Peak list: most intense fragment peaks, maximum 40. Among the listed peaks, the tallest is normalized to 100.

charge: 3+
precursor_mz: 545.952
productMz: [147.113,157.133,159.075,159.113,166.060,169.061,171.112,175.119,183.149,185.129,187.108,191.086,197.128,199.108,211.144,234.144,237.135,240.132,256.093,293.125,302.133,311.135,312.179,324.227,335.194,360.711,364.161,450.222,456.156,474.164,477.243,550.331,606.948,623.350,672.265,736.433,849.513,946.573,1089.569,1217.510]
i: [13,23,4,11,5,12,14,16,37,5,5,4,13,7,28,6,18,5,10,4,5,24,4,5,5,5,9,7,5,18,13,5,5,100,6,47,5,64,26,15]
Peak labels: y1 +K at 147.113; y5 at 623.350; y5(2+) at 312.179; y6 +L at 736.433; y7 +I at 849.513; y8 +P at 946.573; b2-H2O at 169.061; b3-H2O at 256.093; b5-H2O at 474.164; b7-H2O at 672.265; a2 at 159.075; int PT-CO at 171.112; int PI-CO at 183.149; int PT at 199.108; int PI at 211.144; int PIL at 324.227; int PEH at 364.161; int LPEH at 477.243
Shortlist:
  EGSMSPTPILPEHIK, strong, 90%
PTMs: none; Calculated mass: 1634.8338 Da; Share of listed intensity explained: 65%; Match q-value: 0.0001; Source protein: NF-kappa-B-activating protein C-terminal domain-containing protein (let-504, Q966L6); Position in protein: 371-385; Observed mass: 1634.834 Da; Stretches of unproven order: E1-T7, P11-I14

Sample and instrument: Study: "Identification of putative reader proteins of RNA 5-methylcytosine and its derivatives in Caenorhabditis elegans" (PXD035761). The origin of the sample is Caenorhabditis elegans. Whole-worm lysate pulldown with biotinylated modified RNA baits; TCEP reduction, iodoacetamide alkylation, Lys-C/trypsin digestion, C18 desalting; nano RP-LC (50 cm EASY-Spray C18, 4 h gradient) on Q Exactive, DDA top-15 HCD; MaxQuant, iBAQ. Conditions of this sample: material: whole worm lysate, RNA bait pulldown; time: gravid adult; medium: NGM plates with E. coli HB101. Enzyme used for proteolysis: trypsin. Mass spectrometer: Q Exactive. These are deconvoluted peaks, so an ion of higher charge, the precursor included, can appear at its 1+ m/z.